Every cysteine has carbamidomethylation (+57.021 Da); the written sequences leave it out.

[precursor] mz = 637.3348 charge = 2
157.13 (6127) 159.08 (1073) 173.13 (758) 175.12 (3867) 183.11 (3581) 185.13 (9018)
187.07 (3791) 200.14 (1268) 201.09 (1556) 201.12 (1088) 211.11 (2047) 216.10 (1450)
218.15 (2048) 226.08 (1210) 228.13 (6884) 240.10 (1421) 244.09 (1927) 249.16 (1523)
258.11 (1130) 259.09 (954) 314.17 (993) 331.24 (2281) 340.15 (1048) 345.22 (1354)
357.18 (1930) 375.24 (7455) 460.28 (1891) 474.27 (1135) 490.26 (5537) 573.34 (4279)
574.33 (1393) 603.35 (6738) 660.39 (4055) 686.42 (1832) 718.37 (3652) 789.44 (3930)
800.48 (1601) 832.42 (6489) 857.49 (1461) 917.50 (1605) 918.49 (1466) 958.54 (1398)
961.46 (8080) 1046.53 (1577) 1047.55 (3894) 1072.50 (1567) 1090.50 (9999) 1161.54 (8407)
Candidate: LNEQESIELAK - confident
Modifications: none | Formula: C54H92N14O21 | Calculated monoisotopic mass: 1272.6561 Da | Mass error: -0.9 ppm | Explained intensity: 22% | Bonds covered: 7 of 10
Fragment ions:
- 200.14: a2
- 201.12: y2-NH3
- 211.11: b2-NH3
- 218.15: y2
- 228.13: b2
- 314.17: internal-ELA
- 331.24: y3
- 340.15: b3-NH3
- 357.18: b3
- 460.28: y4
- 660.39: y6
- 789.44: y7
- 917.50: y8
- 1046.53: y9

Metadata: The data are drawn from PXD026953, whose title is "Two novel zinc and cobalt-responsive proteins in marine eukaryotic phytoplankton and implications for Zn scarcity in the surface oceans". Recorded for this sample: organism: Thalassiosira pseudonana; strain: CCMP1335; material: whole cells; treatment: cobalt added (no zinc); time: log phase; medium: EDTA-buffered trace metal seawater medium. The proteins were cleaved with trypsin. Acquisition was done on Q Exactive.